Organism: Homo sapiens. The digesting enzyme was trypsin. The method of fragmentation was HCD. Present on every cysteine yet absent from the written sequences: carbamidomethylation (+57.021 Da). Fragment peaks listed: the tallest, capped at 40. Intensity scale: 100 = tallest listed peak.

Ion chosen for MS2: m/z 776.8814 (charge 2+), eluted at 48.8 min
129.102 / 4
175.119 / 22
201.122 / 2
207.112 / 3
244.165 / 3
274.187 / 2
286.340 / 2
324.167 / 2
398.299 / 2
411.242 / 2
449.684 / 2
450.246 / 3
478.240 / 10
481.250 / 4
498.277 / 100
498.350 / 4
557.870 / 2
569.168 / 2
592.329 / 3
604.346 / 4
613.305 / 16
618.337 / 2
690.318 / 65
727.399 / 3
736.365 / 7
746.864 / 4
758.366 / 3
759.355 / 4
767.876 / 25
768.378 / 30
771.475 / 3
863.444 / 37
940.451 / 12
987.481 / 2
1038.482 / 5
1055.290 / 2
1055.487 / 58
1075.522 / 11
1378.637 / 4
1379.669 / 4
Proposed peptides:
  SFSRPDHLN(deam)SHVR: 0.99
PTMs: deamidation on N9
Chemical formula: C66H101N23O21
Mass error: -3.9 ppm
Cleavages seen: 7 of 12
Protein: Myc-associated zinc finger protein (MAZ, P56270)
Residues: 345-357
Taxon: Homo sapiens
Order not fixed by the main ion series: S1-R4, P5-D6, H7-L8
Annotated peaks: {"y1": 175.119, "a2": 207.112, "y2": 274.187, "int SHV": 324.167, "y3": 411.242, "a4": 450.246, "b4": 478.240, "y4-17": 481.250, "y4": 498.277, "y5": 613.305, "b6": 690.318, "precursor-18^2+": 767.876, "precursor-18^2+ iso1": 768.378, "y7": 863.444, "b8": 940.451, "b9": 1055.487, "y9": 1075.522, "b12": 1378.637}